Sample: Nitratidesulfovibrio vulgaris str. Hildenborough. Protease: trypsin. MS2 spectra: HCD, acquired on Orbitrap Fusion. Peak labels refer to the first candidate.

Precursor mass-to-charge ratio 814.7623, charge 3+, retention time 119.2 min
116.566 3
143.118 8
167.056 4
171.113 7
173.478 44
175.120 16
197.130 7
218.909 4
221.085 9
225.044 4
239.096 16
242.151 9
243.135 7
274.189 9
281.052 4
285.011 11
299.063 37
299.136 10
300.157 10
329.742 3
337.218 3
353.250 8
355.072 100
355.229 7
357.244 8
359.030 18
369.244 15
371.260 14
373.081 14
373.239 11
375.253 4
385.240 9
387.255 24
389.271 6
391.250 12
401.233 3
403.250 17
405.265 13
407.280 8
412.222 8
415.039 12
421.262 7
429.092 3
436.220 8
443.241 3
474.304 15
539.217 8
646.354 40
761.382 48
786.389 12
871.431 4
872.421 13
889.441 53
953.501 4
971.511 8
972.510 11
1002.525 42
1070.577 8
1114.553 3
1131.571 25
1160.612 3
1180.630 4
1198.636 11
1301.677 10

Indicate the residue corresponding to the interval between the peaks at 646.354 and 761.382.
The interval measures 115.028 and matches aspartate (D), residue mass 115.027.

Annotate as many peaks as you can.
175.120 = y_1, 274.189 = y_2, 474.304 = y_4, 646.354 = y_6, 761.382 = y_7, 889.441 = y_8, 1002.525 = y_9, 1131.571 = y_10, 1301.677 = y_12, 971.511 = b_10, 1070.577 = b_11, 1198.636 = b_13, 871.431 = y_8-18, 872.421 = y_8-17, 436.220 = y_8-18^2, 299.136 = b_4-18, 412.222 = b_5-18, 953.501 = b_10-18, 1180.630 = b_13-18, 242.151 = int(AGI), 300.157 = int(IGE)

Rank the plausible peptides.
{"AGSTIGELLEVAGIELQDGDTVVR": "very strong"}